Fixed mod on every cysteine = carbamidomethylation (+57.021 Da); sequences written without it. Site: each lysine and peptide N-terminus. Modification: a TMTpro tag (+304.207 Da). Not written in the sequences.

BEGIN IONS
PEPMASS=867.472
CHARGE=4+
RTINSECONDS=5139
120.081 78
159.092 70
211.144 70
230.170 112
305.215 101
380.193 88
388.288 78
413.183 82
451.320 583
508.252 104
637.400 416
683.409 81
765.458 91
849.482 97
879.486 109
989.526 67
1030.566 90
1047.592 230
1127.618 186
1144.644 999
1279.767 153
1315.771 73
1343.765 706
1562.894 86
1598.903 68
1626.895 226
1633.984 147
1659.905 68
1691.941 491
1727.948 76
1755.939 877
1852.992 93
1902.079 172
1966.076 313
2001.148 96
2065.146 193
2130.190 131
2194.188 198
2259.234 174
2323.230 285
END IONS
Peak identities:
ion	m/z
W immonium	159.09
int PL	211.14
intact tag	305.22
int PPAN	380.19
int PWE	413.18
y1	451.32
int PPANQ	508.25
y2	637.40
y3	765.46
y6-NH3	1030.57
y6	1047.59
y7-NH3	1127.62
y7	1144.64
b5-CH4SO	1279.77
a5	1315.77
b5	1343.77
b7-CH4SO	1562.89
a7	1598.90
b7	1626.90
b8-CH4SO	1691.94
a8	1727.95
b8	1755.94
b9	1852.99
b10-CH4SO	1902.08
b10	1966.08
b11-CH4SO	2001.15
b11	2065.15
b12-CH4SO	2130.19
b12	2194.19
b13-CH4SO	2259.23
b13	2323.23
Match: M[Oxidation]LQW[Dioxidation]KPWEPLVEEPPANQWK - 0.80; else something unlisted - 0.20
Measured neutral mass: 3465.859 Da

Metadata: Taxonomy: Rattus norvegicus. Sample conditions: material: hippocampus; time: young adult (8 weeks old at start); tmt mix: ethanol gavage and water gavage rats; fraction: 16. Cleaved with trypsin. Which instrument? Q Exactive HF.